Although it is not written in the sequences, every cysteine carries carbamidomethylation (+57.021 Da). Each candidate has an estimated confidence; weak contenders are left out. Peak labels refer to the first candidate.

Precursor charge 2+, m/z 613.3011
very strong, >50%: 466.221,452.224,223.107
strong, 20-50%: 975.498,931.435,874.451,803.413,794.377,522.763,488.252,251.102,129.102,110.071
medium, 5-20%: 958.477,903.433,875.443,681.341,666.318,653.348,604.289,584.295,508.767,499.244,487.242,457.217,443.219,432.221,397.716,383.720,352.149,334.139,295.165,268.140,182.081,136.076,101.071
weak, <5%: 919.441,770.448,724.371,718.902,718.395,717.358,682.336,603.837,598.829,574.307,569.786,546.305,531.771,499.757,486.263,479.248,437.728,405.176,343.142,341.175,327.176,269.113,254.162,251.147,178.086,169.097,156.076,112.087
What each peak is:
y1 +Y	182.08
y2 +L	295.17
y3 +H	432.22
y6 +SRQ	803.41
y7 +A	874.45
y7^2	437.73
y8 +T	975.50
y8^2	488.25
y9^2 +Y	569.79
b2 +SY	251.10
b3 +T	352.15
b6 +ASR	666.32
b7 +Q	794.38
b8 +H	931.44
b8^2	466.22
b9^2 +L	522.76
y8-NH3	958.48
y8-H2O^2	479.25
b3-H2O	334.14
b4-H2O	405.18
b8-H2O^2	457.22
a2	223.11
prec-H2O^2	604.29
imm(Q)	101.07
imm(H)	110.07
imm(R-NH3)	112.09
imm(Y)	136.08
Sequence: SYTASRQHLY, probability 99%
Calculated mass: 1224.5887 Da | Bond coverage: 8 of 9 | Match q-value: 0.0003 | Taxon: Homo sapiens | Precursor neutral mass: 1224.588 Da | Peptide ends: one end was not made by the enzyme | Order not fixed by the main ion series: S5-R6

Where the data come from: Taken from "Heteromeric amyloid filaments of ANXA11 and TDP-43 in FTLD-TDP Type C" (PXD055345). The origin of the sample is Homo sapiens. The sample: material: prefrontal cortex, sarkosyl-insoluble filament extract; clinical group: FTLD-TDP type C; extract: sarkosyl-insoluble, chymotrypsin digest; fraction: 3. For digestion, chymotrypsin was used. Acquired on Q Exactive Plus with HCD.